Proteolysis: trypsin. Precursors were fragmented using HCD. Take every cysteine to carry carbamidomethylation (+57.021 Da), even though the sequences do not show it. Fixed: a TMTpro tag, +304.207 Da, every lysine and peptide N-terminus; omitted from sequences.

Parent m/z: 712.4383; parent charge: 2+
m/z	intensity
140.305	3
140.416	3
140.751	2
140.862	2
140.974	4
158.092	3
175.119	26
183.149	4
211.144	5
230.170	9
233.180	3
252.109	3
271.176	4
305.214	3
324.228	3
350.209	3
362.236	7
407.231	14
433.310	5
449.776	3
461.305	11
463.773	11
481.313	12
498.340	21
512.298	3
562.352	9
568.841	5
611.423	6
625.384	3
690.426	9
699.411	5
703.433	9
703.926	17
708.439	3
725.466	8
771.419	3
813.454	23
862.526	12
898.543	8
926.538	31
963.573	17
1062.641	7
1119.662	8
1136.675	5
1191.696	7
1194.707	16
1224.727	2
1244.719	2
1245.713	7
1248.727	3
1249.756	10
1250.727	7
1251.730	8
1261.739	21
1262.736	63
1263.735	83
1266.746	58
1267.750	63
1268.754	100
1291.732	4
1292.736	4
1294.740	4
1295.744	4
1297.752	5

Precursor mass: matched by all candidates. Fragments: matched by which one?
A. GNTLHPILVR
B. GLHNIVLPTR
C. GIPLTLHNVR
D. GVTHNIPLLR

D, GVTHNIPLLR. The counts of b and y ions that match are 5 for A, 5 for B, 5 for C and 20 for D.

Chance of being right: 99%
Matched peaks:
y1-17 158.092
y1 175.119
y2-17 271.176
cleaved tag 305.214
IPL internal 324.228
b1 362.236
b5(2+) 407.231
a2 433.310
b2 461.305
b6(2+) 463.773
y4-17 481.313
y4 498.340
b7(2+) 512.298
b3 562.352
b8(2+) 568.841
y5 611.423
b9(2+) 625.384
b4 699.411
prec-18(2+) 703.433
prec-17(2+) 703.926
y6-17 708.439
y6 725.466
b5 813.454
y7 862.526
a6 898.543
b6 926.538
y8 963.573
y9 1062.641
b8 1136.675
b9 1249.756